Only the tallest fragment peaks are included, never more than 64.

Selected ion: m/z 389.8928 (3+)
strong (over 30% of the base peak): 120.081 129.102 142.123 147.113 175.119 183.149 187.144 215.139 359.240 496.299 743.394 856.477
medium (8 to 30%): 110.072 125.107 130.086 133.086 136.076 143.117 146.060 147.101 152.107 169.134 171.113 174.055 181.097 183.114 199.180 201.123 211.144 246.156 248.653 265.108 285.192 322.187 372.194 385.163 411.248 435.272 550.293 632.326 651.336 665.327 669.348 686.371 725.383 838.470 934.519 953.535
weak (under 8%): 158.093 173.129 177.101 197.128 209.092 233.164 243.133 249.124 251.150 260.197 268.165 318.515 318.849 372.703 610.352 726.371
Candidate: LTPLGW(kyn)HLAR 90%
Elemental formula: C54H86N16O13; Intensity explained: 57%; Bond coverage: 8 of 9; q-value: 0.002; Observed mass: 1166.657 Da
Interpreted peaks:
Imm-H: 110.072
internal-LG-CO: 143.117
y1-NH3: 158.093
internal-LG: 171.113
y1: 175.119
internal-PL-CO: 183.149
a2: 187.144
b2-H2O: 197.128
internal-PL: 211.144
b2: 215.139
y2: 246.156
y4²⁺: 248.653
internal-HL: 251.150
internal-PLG: 268.165
y8³⁺: 318.515
y8³⁺ M+1: 318.849
internal-HLA: 322.187
y3: 359.240
internal-GW(kyn)H: 385.163
y4: 496.299
y5-NH3: 669.348
y5: 686.371
y6-NH3: 726.371
y6: 743.394
y7: 856.477
y8: 953.535

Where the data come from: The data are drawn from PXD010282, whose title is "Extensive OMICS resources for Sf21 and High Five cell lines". Organisms in this study: Spodoptera frugiperda and Trichoplusia ni. The sample: strain: Sf21; material: cells; extract: tryptic peptides, high pH reversed-phase prefractionated; method: MaxQuant Andromeda peak list, HCD FTMS. Proteolysis was carried out with trypsin. Fragment peaks have been charge-reduced to 1+ wherever their charge could be determined.